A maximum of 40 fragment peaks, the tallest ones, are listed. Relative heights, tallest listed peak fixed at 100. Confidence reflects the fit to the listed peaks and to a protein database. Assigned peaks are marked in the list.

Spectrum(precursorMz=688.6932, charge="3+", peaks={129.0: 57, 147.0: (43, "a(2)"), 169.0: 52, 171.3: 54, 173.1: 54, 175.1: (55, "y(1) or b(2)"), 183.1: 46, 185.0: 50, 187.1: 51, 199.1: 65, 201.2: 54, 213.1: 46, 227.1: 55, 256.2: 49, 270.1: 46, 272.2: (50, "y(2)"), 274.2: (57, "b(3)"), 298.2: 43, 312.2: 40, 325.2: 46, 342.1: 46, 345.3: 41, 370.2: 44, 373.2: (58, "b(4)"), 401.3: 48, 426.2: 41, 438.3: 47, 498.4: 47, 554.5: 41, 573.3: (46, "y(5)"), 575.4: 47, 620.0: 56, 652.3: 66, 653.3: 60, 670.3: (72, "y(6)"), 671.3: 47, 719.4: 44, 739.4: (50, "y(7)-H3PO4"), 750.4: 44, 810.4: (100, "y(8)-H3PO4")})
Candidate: SSVVIEELSLVAS[Phospho]PTLSPR (45%) or SSVVIEELSLVASPTLS[Phospho]PR (40%)
From protein: Serine/threonine-protein kinase N2 (Pkn2, Q8BWW9)
Observed mass: 2063.058 Da

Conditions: The sample originates from Mus musculus. Tandem mass spectra were obtained on Orbitrap Fusion Lumos. Fragment masses are of low resolution, good to about 0.5 m/z.